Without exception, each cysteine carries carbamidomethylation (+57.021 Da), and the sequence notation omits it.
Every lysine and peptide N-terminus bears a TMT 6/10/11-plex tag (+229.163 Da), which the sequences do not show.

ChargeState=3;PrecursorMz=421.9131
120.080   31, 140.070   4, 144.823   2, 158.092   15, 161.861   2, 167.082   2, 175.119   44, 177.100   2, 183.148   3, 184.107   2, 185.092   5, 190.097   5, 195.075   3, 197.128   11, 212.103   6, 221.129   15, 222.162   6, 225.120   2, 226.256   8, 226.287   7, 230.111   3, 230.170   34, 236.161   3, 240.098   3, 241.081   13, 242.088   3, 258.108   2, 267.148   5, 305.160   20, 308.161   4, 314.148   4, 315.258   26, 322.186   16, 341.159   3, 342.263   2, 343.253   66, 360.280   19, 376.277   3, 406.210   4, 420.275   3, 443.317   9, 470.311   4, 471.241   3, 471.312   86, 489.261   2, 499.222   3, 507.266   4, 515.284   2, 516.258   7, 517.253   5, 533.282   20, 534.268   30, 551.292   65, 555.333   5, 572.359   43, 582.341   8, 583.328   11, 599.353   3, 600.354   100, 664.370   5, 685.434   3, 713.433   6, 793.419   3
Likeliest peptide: IQEIQTFR
Certainty: 99%
Molecular formula: C54[13C]4H95N14[15N]O16
Calculated mass: 1262.7186 Da
Backbone bonds with an ion: 6 of 7
Organism: Homo sapiens
Residues the ladder does not order: Q5-T6
Annotation:
175.119,y(1)
322.186,y(2)
551.292,y(4)
664.370,y(5)
793.419,y(6)
343.253,b(1)
471.312,b(2)
600.354,b(3)
713.433,b(4)
158.092,y(1)-NH3
305.160,y(2)-NH3
406.210,y(3)-NH3
533.282,y(4)-H2O
534.268,y(4)-NH3
267.148,y(4)-H2O++
582.341,b(3)-H2O
583.328,b(3)-NH3
315.258,a(1)
443.317,a(2)
572.359,a(3)
212.103,int. QT-H2O
230.111,int. QT
240.098,int. QE-H2O
258.108,int. QE
120.080,imm F
230.170,tag ion

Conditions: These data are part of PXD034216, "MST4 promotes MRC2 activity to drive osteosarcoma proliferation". Species sampled: Homo sapiens. Conditions of this sample: strain: SaOS-2; material: osteosarcoma cells; tmt mix: MST4 overexpression and empty vector control, three replicates each. Enzyme: trypsin. Setup: Orbitrap Fusion, HCD.